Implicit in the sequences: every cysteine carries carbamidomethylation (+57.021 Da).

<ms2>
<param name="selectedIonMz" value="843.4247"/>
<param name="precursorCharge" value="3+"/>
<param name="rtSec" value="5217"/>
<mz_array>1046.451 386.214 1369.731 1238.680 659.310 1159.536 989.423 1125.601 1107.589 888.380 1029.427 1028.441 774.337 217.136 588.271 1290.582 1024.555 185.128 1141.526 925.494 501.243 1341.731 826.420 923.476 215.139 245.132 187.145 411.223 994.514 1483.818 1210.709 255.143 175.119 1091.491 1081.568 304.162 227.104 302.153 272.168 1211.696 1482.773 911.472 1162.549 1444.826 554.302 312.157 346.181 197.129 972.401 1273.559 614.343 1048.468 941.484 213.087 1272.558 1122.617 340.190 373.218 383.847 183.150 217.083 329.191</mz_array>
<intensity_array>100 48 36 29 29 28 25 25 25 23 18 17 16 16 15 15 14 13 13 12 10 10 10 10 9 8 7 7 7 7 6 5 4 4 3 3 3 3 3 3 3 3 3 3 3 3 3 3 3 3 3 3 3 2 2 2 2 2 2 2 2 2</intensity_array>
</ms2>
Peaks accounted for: 175.119 y1 +R, 272.168 y2 +P, 329.191 y3 +G, 386.214 y4 +G, 501.243 y5 +D, 588.271 y6 +S, 659.310 y7 +A, 774.337 y8 +D, 888.380 y9 +N, 989.423 y10 +T, 1046.451 y11 +G, 1159.536 y12 +I, 1290.582 y13 +M, 185.128 b2 +IA, 614.343 b5 +SWR, 826.420 b7 +PD, 925.494 b8 +V, 1024.555 b9 +V, 1125.601 b10 +T, 1238.680 b11 +L, 1369.731 b12 +M, 255.143 y2-17, 972.401 y10-17, 1028.441 y11-18, 1029.427 y11-17, 1141.526 y12-18, 1272.558 y13-18, 1273.559 y13-17, 1107.589 b10-18, 554.302 b10-18(2+), 1341.731 a12, 187.145 int(TL-28), 197.129 int(TL-18), 213.087 int(PD), 215.139 int(TL), 217.136 int(LM-28), 245.132 int(LM), 302.153 int(MIG), 312.157 int(PDV), 346.181 int(TLM), 411.223 int(PDVV)
Ranking:
1. IASWRPDVVTLMIGTNDASDGGPR | 0.99
Modifications: none
Elemental formula: C108H174N32O36S
Theoretical neutral mass: 2527.2489 Da
Cleavages seen: 19 of 23
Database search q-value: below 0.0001
Measured neutral mass: 2527.252 Da
Residues the ladder does not order: I1-A2, S3-R5, P6-D7

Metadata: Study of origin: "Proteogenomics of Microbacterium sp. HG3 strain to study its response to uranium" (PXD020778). The sample was prepared from Microbacterium sp. Sample details: strain: HG3. Digestion enzyme: trypsin. MS/MS acquired on Q Exactive HF.